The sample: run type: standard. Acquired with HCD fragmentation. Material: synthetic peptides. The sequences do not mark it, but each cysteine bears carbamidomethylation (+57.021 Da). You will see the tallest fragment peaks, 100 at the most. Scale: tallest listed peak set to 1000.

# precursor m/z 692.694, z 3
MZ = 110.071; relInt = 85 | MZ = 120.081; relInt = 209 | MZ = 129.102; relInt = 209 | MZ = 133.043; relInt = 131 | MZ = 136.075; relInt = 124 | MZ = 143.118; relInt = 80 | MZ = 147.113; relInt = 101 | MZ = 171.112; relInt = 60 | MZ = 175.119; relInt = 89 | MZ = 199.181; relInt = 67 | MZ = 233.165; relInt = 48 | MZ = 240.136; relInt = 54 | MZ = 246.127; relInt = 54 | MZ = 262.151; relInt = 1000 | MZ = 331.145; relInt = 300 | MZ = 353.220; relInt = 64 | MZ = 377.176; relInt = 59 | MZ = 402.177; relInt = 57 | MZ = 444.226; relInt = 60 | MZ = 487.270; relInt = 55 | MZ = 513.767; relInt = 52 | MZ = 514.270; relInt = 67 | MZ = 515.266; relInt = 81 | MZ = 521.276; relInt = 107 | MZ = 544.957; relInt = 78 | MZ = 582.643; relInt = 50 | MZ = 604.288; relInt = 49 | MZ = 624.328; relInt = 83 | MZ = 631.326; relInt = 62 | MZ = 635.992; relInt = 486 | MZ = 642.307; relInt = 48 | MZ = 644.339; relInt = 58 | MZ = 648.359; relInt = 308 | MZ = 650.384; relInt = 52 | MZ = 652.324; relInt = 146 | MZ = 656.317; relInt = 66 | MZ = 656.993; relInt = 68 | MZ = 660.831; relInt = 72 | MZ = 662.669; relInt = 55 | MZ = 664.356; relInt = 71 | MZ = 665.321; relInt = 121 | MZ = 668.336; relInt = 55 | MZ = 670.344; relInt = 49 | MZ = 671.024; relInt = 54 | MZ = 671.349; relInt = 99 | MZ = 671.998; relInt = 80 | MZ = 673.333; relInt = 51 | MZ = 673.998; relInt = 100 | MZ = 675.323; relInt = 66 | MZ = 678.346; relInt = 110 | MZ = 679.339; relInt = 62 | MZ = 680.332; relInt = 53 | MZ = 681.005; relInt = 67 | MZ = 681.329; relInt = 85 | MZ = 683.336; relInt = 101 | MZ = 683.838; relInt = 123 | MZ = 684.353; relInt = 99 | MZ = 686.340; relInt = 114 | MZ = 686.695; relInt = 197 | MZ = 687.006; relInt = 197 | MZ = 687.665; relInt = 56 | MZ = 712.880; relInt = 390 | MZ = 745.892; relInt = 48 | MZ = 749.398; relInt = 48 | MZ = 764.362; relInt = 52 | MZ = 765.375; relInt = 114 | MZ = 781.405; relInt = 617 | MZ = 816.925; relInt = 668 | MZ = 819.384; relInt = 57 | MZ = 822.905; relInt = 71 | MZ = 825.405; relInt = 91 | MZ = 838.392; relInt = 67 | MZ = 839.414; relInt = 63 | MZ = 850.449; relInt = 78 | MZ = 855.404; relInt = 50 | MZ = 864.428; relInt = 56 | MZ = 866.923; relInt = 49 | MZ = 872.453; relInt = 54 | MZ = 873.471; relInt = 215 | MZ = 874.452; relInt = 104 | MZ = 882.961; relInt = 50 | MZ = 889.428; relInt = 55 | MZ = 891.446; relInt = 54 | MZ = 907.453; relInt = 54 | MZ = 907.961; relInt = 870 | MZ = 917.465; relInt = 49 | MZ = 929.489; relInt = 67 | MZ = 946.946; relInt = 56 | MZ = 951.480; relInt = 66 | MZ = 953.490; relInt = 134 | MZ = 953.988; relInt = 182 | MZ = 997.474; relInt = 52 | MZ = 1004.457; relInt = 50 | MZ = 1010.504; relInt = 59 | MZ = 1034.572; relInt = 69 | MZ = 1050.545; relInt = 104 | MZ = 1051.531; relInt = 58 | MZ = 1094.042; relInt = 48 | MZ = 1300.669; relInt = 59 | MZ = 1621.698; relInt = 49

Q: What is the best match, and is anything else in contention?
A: GICIAHEGLVPLPRADDSR (almost certain, 99%)

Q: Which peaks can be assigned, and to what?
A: 262.151 -> y2 | 907.961 -> b17^2+ | 816.925 -> y15^2+ | 781.405 -> y14^2+ | 635.992 -> y17^3+ | 712.880 -> y13^2+ | 648.359 -> y12^2+ | 331.145 -> b3 | 873.471 -> y16^2+ | 686.695 -> prec-H2O^3+ | 687.006 -> prec-NH3^3+ | 953.988 -> y17^2+ 13C | 652.324 -> b6 | 953.490 -> y17^2+ | 133.043 -> imm. C(cam) | 1050.545 -> b10 | 175.119 -> y1 | 110.071 -> imm. H | 624.328 -> a6 | 515.266 -> b5 | 143.118 -> a2 | 850.449 -> b16^2+ | 838.392 -> b8 | 929.489 -> y8 | 514.270 -> y9^2+ 13C | 951.480 -> b9 | 171.112 -> b2 | 444.226 -> b4 | 377.176 -> y3 | 487.270 -> a5 | 513.767 -> y9^2+